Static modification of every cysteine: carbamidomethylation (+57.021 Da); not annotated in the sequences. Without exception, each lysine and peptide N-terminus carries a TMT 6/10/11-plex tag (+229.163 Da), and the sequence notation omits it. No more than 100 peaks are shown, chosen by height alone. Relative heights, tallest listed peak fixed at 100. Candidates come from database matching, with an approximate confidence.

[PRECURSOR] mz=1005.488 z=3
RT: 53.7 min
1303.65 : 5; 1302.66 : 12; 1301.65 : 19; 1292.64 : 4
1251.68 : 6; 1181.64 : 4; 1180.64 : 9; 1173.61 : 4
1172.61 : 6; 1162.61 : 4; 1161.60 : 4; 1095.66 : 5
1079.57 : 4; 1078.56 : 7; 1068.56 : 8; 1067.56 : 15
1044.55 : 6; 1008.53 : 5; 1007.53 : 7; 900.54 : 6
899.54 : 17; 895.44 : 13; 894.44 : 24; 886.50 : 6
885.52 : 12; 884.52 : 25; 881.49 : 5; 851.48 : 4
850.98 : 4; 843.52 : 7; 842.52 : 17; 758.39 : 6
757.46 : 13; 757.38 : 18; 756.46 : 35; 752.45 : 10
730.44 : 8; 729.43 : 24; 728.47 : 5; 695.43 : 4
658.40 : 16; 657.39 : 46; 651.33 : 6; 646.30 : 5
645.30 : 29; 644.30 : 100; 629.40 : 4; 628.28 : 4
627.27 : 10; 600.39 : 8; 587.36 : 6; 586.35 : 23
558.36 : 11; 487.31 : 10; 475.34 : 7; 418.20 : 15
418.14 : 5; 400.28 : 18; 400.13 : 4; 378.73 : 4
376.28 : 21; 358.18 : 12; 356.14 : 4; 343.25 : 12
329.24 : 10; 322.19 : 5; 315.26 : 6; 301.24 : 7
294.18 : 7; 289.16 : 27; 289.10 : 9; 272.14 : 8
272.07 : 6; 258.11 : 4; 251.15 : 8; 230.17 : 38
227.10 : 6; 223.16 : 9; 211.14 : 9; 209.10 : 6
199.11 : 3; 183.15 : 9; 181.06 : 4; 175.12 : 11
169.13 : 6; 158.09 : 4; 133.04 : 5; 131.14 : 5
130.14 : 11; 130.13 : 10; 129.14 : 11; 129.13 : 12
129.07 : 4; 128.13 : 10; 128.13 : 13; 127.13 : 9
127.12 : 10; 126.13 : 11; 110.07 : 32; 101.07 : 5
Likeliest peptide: LGWAVQCQEPLMM[+15.9949]M[+15.9949]ALHIPEENR
Estimated confidence: very low, 35%
Other possibilities: LGWAVQCQEPLM[+15.9949]MM[+15.9949]ALHIPEENR, very low, 30%; LGWAVQCQEPLM[+15.9949]M[+15.9949]MALHIPEENR, very low, 30%
Protein: Ryanodine receptor 1 (Ryr1, E9PZQ0); Species: Mus musculus
Labelled peaks (top candidate): y1 (175.12) | y2 (289.16) | y3 (418.20) | y5 (644.30) | y6 (757.38) | y7 (894.44) | y8 (1007.53) | y9 (1078.56) | b1 (343.25) | b2 (400.28) | b3 (586.35) | b4 (657.39) | b5 (756.46) | b6 (884.52) | b7 (1044.55) | b8 (1172.61) | b9 (1301.65) | y1-NH3 (158.09) | y2-NH3 (272.14) | y5-NH3 (627.27) | y10-CH4SO (1161.60) | a1 (315.26) | a3 (558.36) | a4 (629.40) | internal PL-CO (183.15) | internal EP-CO (199.11) | internal PL (211.14) | internal LH-CO (223.16) | internal EP (227.10) | internal LH (251.15) | internal QE (258.11) | internal QC (289.10) | internal ALH (322.19) | internal PEE (356.14) | internal CQE-H2O (400.13) | internal CQE (418.14) | immonium Q (101.07) | immonium H (110.07) | immonium C(cam) (133.04) | cleaved tag (230.17) | reporter ion (126.13) | reporter ion (127.12) | reporter ion (127.13) | reporter ion (128.13) | reporter ion (128.13) | reporter ion (129.13) | reporter ion (129.14) | reporter ion (130.13) | reporter ion (130.14) | reporter ion (131.14) | b3 iso1 (587.36) | y5-NH3 iso1 (628.28) | y5 iso1 (645.30) | y5 iso2 (646.30) | b4 iso1 (658.40) | b5 iso1 (757.46) | y6 iso1 (758.39) | b6 iso1 (885.52) | y7 iso1 (895.44) | y8 iso1 (1008.53) | y9 iso1 (1079.57) | y10-CH4SO iso1 (1162.61) | b8 iso1 (1173.61) | b9 iso1 (1302.66) | b9 iso2 (1303.65)

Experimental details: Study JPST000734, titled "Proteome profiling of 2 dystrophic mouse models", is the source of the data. The sample originates from Mus musculus. Recorded for this sample: strain: C57BL/6 background; material: tibialis anterior muscle; health: mixed: healthy and Duchenne muscular dystrophy models; multiplexed genotypes: wild type, mdx, mdx52 (3 mice each); fraction: IEF fraction 66. Protease used: trypsin. Which instrument and fragmentation? Q Exactive and HCD.